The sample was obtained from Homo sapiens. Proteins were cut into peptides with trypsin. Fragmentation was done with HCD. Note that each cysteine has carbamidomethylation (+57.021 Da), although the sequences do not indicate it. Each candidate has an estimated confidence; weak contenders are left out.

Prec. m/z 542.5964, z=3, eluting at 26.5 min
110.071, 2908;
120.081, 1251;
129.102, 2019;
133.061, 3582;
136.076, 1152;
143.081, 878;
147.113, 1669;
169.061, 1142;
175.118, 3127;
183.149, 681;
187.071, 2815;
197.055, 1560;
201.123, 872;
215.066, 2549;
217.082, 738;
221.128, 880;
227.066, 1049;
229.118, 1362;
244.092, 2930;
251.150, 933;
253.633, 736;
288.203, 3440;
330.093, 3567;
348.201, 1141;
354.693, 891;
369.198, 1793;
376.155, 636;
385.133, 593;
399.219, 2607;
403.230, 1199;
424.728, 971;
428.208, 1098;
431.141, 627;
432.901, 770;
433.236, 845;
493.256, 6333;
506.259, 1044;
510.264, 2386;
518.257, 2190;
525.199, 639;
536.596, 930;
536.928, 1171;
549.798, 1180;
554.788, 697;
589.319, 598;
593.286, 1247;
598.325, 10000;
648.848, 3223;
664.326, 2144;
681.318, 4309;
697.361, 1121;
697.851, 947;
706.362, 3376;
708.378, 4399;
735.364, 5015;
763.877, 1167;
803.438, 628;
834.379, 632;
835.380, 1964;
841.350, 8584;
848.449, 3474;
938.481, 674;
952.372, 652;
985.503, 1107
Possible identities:
1. (+42.01)-GDDTPLHLAASHGHR [secure]
Mods: acetylation on the N-terminus | Molecular formula: C68H104N24O23 | Theoretical neutral mass: 1624.7706 Da | Precursor mass error: -2.0 ppm | Share of listed intensity explained: 55% | Bonds covered: 13 of 14 | Organism: Homo sapiens | Measured neutral mass: 1624.767 Da | Order not shown by the fragments: G13-H14
Fragment matches: 598.325 = y11²⁺, 493.256 = y9²⁺, 735.364 = y7, 330.093 = b3, 848.449 = y8, 706.362 = y13²⁺, 648.848 = y12²⁺, 175.118 = y1, 110.071 = Imm-H, 187.071 = a2, 215.066 = b2, 664.326 = y6, 369.198 = y3, 197.055 = b2-H2O, 593.286 = y5, 549.798 = y10²⁺, 536.928 = p-NH3³⁺, 763.877 = y14²⁺, 348.201 = internal PLH, 697.361 = y13-H2O²⁺, 985.503 = y9, 506.259 = y4, 424.728 = y8²⁺, 697.851 = y13-NH3²⁺, 251.150 = internal LH, 536.596 = p-H2O³⁺, 143.081 = internal AA, 433.236 = y12³⁺ 13C, 432.901 = y12³⁺, 217.082 = internal DT, 253.633 = y4²⁺, 431.141 = b4, 589.319 = y11-H2O²⁺